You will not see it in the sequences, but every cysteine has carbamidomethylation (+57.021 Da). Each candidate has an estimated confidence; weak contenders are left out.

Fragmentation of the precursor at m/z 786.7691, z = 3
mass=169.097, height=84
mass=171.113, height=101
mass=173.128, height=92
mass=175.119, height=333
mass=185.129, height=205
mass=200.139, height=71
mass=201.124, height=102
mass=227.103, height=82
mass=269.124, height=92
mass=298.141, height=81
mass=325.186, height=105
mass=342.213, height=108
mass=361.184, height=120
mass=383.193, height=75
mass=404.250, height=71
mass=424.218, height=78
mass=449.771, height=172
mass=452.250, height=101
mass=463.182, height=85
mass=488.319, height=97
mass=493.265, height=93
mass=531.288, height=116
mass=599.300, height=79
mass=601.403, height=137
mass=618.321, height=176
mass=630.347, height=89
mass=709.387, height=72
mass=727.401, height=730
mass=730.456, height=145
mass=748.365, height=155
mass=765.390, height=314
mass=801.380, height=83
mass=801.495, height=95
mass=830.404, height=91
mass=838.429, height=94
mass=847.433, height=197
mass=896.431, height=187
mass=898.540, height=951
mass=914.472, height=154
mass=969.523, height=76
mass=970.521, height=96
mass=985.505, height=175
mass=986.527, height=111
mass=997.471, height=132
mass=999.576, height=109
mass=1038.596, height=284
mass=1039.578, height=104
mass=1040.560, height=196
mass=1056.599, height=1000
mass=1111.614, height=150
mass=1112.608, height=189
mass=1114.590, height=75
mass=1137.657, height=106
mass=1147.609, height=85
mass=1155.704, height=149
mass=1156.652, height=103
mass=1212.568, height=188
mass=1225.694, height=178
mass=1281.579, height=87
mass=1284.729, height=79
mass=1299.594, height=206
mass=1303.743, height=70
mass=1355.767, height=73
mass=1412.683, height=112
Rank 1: ALIGCTAGGLAAFVGTPAEISLIR, probability 99%
PTMs: only the fixed ones; Chemical formula: C105H176N28O31S; Monoisotopic mass: 2357.2777 Da; Mass error: +3.3 ppm; Intensity explained: 46%; Backbone bonds with an ion: 12 of 23; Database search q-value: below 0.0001; Protein match: Mitochondrial 2-oxoglutarate/malate carrier protein (DPMN_124131, A0A9D4GS61); Position in protein: 117-140; Measured neutral mass: 2357.285 Da; Order not shown by the fragments: A1-L2, I3-G9, A12-V14, S21-I23
Fragment assignments:
175.119 y1 +R
488.319 y4 +SLI
601.403 y5 +I
730.456 y6 +E
801.495 y7 +A
898.540 y8 +P
449.771 y8^2
999.576 y9 +T
1056.599 y10 +G
185.129 b2 +AL
801.380 b9
914.472 b10 +L
985.505 b11 +A
1038.596 y10-H2O
1039.578 y10-NH3
1137.657 y11-H2O
1284.729 y12-H2O
1355.767 y13-H2O
169.097 int. PA
171.113 int. IG
173.128 int. IS-CO
201.124 int. IS
298.141 int. PAE

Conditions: Organism of origin: Dreissena polymorpha. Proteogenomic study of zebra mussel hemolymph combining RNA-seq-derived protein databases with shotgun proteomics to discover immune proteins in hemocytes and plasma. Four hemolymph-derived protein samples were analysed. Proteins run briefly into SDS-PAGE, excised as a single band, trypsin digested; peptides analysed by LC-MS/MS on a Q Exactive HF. Protein digestion was performed with trypsin.